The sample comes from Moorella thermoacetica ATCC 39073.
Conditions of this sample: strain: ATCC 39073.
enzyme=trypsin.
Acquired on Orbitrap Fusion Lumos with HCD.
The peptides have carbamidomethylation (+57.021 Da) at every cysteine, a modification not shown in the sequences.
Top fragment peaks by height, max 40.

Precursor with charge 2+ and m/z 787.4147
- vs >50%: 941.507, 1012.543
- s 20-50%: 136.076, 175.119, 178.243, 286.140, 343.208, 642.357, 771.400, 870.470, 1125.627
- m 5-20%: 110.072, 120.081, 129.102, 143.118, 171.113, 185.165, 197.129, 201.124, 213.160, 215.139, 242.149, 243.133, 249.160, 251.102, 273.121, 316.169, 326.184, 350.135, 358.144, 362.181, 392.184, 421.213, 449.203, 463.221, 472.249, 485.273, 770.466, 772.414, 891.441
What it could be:
* VADYIAAVEGLEPAR, 0.99
PTMs: none | Chemical formula: C70H112N18O23 | Precursor mass error: +0.0 ppm | Intensity explained: 69% | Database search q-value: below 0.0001
Fragment annotation: [(175.119, "y1+"), (343.208, "y3+"), (472.249, "y4+"), (642.357, "y6+"), (771.400, "y7+"), (870.470, "y8+"), (941.507, "y9+"), (1012.543, "y10+"), (1125.627, "y11+"), (171.113, "b2+"), (286.140, "b3+"), (449.203, "b4+"), (326.184, "y3-NH3+"), (143.118, "a2+"), (215.139, "internal LE-CO"), (242.149, "internal AAV"), (243.133, "internal LE"), (350.135, "internal ADY"), (392.184, "internal DYI"), (463.221, "internal ADYI"), (136.076, "Imm-Y")]